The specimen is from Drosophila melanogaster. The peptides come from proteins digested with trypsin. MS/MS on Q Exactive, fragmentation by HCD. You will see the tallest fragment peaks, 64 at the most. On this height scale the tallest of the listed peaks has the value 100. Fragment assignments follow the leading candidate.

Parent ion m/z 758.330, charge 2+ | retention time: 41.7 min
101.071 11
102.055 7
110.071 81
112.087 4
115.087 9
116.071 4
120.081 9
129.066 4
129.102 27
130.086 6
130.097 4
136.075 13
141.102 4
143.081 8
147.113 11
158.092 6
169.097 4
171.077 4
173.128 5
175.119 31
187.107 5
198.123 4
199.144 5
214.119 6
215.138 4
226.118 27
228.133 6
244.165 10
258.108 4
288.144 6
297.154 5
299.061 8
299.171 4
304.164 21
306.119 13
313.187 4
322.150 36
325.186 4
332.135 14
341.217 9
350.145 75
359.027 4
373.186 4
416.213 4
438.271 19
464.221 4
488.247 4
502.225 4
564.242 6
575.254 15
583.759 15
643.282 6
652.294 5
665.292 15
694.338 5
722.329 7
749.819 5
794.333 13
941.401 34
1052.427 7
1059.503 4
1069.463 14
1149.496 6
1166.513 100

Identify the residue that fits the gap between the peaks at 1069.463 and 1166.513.
The match is proline (P): gap 97.050, residue mass 97.053.

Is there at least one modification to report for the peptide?
Yes. Modification entry: cyclisation to pyroglutamate on the N-terminus.

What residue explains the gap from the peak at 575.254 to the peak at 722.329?
That is a gap of 147.075, so it matches phenylalanine (F) (residue mass 147.068).

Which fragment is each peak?
101.071,immonium Q
102.055,immonium E
110.071,immonium H
112.087,immonium R-NH3
120.081,immonium F
158.092,y1-NH3
175.119,y1
198.123,int. PQ-CO
226.118,int. PQ
304.164,y2
322.150,a3
332.135,b3-H2O
350.145,b3
373.186,int. PQF
464.221,int. THPQ
564.242,y4
575.254,b5
583.759,y9²⁺
643.282,y10-H2O²⁺
652.294,y10²⁺
665.292,y5
722.329,b6
749.819,parent-NH3²⁺
794.333,y6
941.401,y7
1052.427,y8-NH3
1069.463,y8
1149.496,y9-NH3
1166.513,y9

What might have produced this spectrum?
- [Gln->pyro-Glu]-QTHPQFETMEER (0.99)

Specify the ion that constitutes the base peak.
What appears at m/z 1166.513 is y9, namely the last 9 residues (PQFETMEER), charge 1+.

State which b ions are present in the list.
b3, b5 and b6.

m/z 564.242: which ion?
That peak, m/z 564.242, is y4: the last 4 residues (MEER), charge 1+.